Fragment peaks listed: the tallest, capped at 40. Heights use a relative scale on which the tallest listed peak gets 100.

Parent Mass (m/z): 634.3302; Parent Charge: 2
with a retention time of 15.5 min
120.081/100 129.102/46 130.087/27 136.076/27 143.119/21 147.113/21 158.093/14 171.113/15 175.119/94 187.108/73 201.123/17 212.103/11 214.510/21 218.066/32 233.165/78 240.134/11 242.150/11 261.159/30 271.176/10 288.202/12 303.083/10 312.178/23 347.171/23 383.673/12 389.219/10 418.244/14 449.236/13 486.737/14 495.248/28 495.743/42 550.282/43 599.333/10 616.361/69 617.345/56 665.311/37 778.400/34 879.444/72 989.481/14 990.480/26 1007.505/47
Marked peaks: {"y1": 175.119, "y2": 312.178, "y3": 449.236, "y4": 550.282, "y5": 665.311, "y6": 778.400, "y7": 879.444, "y8": 1007.505, "b2": 261.159, "b3": 389.219, "y1-NH3": 158.093, "y8-NH3": 990.480, "y8-H2O^2": 495.248, "y8-NH3^2": 495.743, "a2": 233.165, "internal LQ": 242.150, "F immonium": 120.081}
Proposed peptides:
* FLQTLDTHHR [firm, 99%]
Modifications: none
Formula: C56H86N18O16
Monoisotopic mass: 1266.6469 Da
Error: -0.8 ppm
Bonds covered: 8 of 9
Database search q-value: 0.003
Taxon: Mus musculus
Precursor neutral mass: 1266.646 Da
Termini: one end was not made by the enzyme

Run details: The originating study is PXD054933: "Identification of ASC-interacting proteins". Organism of origin: Mus musculus. Recorded for this sample: material: bone marrow-derived macrophages; genotype: wild type; treatment: LPS plus ATP; dose: LPS 500 ng/mL, ATP 5 mM; extract: anti-ASC immunoprecipitation. For digestion, trypsin was used. Mass spectrometer: Q Exactive HF. Fragmentation method: HCD.